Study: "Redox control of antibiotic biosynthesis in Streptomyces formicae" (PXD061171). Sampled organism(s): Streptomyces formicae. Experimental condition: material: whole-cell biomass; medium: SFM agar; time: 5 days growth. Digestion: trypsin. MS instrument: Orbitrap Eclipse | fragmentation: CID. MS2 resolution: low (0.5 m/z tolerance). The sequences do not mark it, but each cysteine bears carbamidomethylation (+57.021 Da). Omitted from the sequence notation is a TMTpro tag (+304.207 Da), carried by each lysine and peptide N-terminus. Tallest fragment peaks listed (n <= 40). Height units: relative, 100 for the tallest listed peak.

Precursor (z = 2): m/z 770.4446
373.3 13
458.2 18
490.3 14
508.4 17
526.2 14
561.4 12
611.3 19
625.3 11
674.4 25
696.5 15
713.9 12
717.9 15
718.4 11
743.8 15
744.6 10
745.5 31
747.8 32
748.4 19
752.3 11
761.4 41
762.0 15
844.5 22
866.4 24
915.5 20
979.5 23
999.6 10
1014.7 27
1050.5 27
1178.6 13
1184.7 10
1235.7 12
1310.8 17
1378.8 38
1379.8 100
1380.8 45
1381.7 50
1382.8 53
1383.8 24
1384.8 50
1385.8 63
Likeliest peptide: GQALAVAVSTYR - 0.99
Mods: only the fixed ones
Calculated mass: 1538.8741 Da
Intensity explained: 33%
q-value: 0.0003
Order taken from the database: S9-R12
Fragment assignments:
  490.3 b2
  526.2 y4
  561.4 b3
  625.3 y5
  674.4 b4
  696.5 y6
  745.5 b5
  761.4 precursor-H2O++
  844.5 b6
  866.4 y8
  915.5 b7
  979.5 y9
  1014.7 b8
  1050.5 y10
  1178.6 y11
  1184.7 b10-H2O